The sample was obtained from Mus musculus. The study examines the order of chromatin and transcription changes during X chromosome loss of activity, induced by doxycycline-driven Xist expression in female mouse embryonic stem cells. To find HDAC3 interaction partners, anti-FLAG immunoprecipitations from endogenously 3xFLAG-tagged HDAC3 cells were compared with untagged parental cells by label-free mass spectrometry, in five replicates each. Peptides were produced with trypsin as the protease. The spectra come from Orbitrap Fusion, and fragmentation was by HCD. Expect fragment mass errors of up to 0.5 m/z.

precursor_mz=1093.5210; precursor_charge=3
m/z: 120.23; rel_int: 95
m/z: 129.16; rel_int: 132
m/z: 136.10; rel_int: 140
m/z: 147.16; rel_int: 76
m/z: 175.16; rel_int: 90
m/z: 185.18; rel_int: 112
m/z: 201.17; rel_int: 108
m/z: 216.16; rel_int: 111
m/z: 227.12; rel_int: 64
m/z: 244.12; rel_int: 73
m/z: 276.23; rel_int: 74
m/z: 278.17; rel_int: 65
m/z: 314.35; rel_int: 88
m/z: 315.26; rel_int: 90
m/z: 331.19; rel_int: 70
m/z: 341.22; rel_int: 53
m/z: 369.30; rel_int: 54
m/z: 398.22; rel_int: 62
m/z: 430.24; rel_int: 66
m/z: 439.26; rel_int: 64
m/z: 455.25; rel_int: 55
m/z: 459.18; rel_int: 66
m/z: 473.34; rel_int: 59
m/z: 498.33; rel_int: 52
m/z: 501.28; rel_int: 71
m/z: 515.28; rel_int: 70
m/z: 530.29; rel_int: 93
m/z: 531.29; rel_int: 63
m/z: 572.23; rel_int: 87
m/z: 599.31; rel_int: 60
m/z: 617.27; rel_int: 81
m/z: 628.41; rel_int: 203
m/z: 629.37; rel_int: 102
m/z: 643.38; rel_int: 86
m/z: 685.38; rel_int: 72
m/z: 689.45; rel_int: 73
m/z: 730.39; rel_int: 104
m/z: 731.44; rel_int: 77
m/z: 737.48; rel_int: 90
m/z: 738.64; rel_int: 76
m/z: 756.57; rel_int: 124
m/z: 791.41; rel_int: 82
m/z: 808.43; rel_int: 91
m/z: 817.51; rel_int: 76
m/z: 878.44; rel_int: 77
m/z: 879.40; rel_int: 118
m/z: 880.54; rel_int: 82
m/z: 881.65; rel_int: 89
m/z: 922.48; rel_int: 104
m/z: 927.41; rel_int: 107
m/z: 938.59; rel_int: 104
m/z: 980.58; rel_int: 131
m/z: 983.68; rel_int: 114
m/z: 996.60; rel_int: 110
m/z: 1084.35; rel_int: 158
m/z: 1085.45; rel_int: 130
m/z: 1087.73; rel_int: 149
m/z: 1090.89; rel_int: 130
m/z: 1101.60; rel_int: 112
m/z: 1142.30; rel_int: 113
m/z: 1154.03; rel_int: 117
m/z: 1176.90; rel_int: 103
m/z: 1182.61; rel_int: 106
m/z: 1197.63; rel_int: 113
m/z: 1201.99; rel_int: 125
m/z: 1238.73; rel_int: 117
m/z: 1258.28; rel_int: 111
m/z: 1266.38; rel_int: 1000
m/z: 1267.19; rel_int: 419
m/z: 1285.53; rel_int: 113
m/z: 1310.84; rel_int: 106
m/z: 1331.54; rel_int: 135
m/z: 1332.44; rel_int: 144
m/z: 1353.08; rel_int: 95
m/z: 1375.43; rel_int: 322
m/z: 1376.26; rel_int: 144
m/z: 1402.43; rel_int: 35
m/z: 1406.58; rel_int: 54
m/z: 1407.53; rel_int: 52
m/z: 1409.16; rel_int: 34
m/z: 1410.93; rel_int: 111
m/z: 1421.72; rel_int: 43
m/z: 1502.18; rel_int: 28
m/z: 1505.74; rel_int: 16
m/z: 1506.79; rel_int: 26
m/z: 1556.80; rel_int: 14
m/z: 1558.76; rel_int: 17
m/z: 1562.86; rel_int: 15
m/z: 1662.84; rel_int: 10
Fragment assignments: y1 at 175.16, y2 at 276.23, y9 at 1084.35, y10 at 1197.63, y11 at 1310.84, y22^2 at 1266.38, y24^2 at 1375.43, y25^2 at 1410.93, y26^3 at 983.68, b2 at 216.16, b3 at 331.19, b4 at 459.18, b5 at 530.29, b6 at 617.27, b15^2 at 808.43, b27^2 at 1502.18, y7-H2O at 878.44, y7-NH3 at 879.40, b7-H2O at 730.39, y23^2 or a13 at 1331.54, immonium F at 120.23, y7-NH3 13C at 880.54, y9 13C at 1085.45
Best match: NTDQASMPENTVAQKLCHLLGMNVMEFTR
Probability: 90%
Mods: none
Monoisotopic mass: 3277.5352 Da
Matched intensity: 36%
Cleavages seen: 12 of 28
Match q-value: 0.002
Order not shown by the fragments: N1-T2, P8-K15, L16-H18, G21-F27